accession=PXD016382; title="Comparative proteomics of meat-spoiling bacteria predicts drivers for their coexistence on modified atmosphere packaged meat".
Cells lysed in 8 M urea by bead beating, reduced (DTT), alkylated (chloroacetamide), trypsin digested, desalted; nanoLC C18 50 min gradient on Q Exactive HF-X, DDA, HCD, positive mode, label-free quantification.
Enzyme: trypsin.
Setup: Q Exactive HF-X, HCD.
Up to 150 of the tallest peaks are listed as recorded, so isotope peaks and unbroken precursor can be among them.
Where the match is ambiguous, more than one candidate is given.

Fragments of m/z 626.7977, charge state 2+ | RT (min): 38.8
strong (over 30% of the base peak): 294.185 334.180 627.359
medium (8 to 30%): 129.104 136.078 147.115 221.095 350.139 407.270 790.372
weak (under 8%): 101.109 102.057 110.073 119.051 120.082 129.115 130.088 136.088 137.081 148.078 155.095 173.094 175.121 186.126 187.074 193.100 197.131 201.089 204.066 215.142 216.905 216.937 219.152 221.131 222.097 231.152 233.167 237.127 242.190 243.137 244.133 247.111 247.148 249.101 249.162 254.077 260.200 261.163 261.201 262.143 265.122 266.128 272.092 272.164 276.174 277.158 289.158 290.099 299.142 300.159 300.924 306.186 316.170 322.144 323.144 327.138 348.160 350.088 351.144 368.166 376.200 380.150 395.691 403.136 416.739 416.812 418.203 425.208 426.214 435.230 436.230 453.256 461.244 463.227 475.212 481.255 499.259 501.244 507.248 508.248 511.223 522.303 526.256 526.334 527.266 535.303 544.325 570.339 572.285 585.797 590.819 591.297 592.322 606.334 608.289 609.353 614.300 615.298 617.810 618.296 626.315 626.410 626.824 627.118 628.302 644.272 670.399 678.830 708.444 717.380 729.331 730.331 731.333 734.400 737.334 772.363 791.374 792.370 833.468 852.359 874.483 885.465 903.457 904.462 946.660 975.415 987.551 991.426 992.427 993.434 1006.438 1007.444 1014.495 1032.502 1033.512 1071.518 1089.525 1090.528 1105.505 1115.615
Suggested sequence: YGEIYTTYDK
Confidence in the match: secure
PTMs: none
Molecular formula: C58H81N11O20
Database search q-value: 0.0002
Labelled peaks:
136.078,Y immonium
221.095,b2
790.372,y6
147.115,y1
350.139,b3
129.104,y1-H2O
1089.525,y9
193.100,a2
903.457,y7
526.256,y4
425.208,y3
130.088,y1-NH3
1090.528,y9 isotope
791.374,y6 isotope
262.143,y2
1032.502,y8
102.057,E immonium
904.462,y7 isotope
215.142,EI-CO internal
300.159,GEI internal
435.230,a4
187.074,GE internal
351.144,b3 isotope
322.144,a3
137.081,Y immonium isotope
1033.512,y8 isotope
463.227,b4
243.137,EI internal
277.158,IY internal
772.363,y6-H2O
1071.518,y9-H2O
222.097,b2 isotope
265.122,YT internal
380.150,TYD internal
323.144,a3 isotope
237.127,YT-CO internal
1014.495,y8-H2O
249.162,IY-CO internal
244.133,y2-H2O
101.109,K immonium
508.248,y4-H2O
507.248,EIYT internal
426.214,y3 isotope
395.691,y6^2
247.111,YT-H2O internal
Likely interfering peptide: VFGPDETMSNR/2 at m/z 626.79, with y1 175.121, b2 247.148, y3 376.200, y5 608.289, y6 737.334, y7 852.359, y9 1006.438